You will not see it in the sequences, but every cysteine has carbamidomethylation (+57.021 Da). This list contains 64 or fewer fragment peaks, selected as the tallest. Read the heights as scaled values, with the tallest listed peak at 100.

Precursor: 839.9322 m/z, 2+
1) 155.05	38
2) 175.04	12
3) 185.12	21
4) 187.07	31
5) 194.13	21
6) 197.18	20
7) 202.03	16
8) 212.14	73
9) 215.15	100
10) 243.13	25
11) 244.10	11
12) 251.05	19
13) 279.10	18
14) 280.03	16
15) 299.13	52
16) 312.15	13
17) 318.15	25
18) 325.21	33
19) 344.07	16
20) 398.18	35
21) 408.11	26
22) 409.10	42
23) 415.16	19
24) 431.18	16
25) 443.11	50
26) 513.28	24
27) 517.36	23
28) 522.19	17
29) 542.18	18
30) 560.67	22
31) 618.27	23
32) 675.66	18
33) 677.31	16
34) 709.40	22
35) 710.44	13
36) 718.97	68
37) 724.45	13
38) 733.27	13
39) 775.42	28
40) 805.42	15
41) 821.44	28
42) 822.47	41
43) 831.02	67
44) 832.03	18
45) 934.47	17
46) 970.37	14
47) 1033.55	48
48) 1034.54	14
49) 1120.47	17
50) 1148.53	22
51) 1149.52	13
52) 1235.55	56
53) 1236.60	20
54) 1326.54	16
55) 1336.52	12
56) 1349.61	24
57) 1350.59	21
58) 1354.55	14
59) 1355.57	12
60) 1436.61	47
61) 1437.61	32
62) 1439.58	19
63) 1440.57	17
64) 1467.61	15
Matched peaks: y1 +K(+8) = 155.05, y2 +G = 212.14, y3 +L = 325.21, y5 +GM = 513.28, y7 +PV = 709.40, y10 +GTR(+10) = 1033.55, y10^2+ = 517.36, y12 +SD = 1235.55, y13 +N = 1349.61, y14 +S = 1436.61, y14^2+ = 718.97, y15^2+ +I = 775.42, b2 +EI = 243.13, b9 = 970.37, b13 = 1354.55, b14 +L = 1467.61, y2-H2O = 194.13, b3-H2O = 312.15, b13-H2O = 1336.52, a2 = 215.15, a6 or y12^2+ = 618.27, y11 or b11-H2O = 1148.53, precursor-H2O^2+ = 831.02, y7 isotope = 710.44, y10 isotope = 1034.54, y12 isotope = 1236.60, y13 isotope = 1350.59, b13 isotope = 1355.57, y14 isotope = 1437.61
Top candidate: EISNSDGTR(+10)PVGMLGK(+8) - 99%
Molecular formula: C56[13C]12H117N15[15N]6O25S
Calculated monoisotopic mass: 1677.8475 Da
Error: +1.4 ppm
Organism: Homo sapiens
Order not fixed by the main ion series: S5-D6, G7-R9, P10-V11, G12-M13

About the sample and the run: Organism of origin: Homo sapiens. Mass spectrometer used: Orbitrap Fusion. Low-resolution MS/MS; allow 0.5 m/z on fragment masses.